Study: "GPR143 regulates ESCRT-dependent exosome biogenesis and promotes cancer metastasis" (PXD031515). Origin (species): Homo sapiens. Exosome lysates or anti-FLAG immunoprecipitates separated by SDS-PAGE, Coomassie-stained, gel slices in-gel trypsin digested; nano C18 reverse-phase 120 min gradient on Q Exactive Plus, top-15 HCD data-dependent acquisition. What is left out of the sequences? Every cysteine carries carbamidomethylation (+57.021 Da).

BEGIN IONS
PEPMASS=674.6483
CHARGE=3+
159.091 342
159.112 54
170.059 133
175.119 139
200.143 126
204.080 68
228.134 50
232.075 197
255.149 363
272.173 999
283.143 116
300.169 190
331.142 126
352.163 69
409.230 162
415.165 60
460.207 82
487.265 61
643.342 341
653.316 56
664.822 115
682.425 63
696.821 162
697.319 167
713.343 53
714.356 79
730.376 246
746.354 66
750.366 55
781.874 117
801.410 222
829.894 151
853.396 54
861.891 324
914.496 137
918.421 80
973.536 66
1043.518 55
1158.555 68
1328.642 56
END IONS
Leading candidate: WLCAVSM[Oxidation]DELASPHHPR
Certainty: 99%
Modifications: oxidation on M7 | Calculated mass: 2020.9248 Da | Precursor mass error: -0.8 ppm | Explained intensity: 84% | Protein: Brefeldin A-inhibited guanine nucleotide-exchange protein 2 (ARFGEF2, Q9Y6D5) | Organism: Homo sapiens | Precursor neutral mass: 2020.923 Da
Ion assignments:
y2 272.173
y2-NH3 255.149
imm W 159.091
y5 643.342
y15(2+) 861.891
y6 730.376
y7 801.410
internal CA 232.075
b2 300.169
y12(2+) iso1 697.319
y3 409.230
y12(2+) 696.821
y15-CH4SO(2+) 829.894
y1 175.119
y8 914.496
internal CAV 331.142
y14(2+) 781.874
y12-CH4SO(2+) 664.822
b3 460.207
y16(2+) 918.421
y13-CH4SO(2+) 714.356
y10 1158.555
internal CA-CO 204.080
y13(2+) 746.354
y12-CH4SO 1328.642
y11(2+) 653.316
y6-NH3 713.343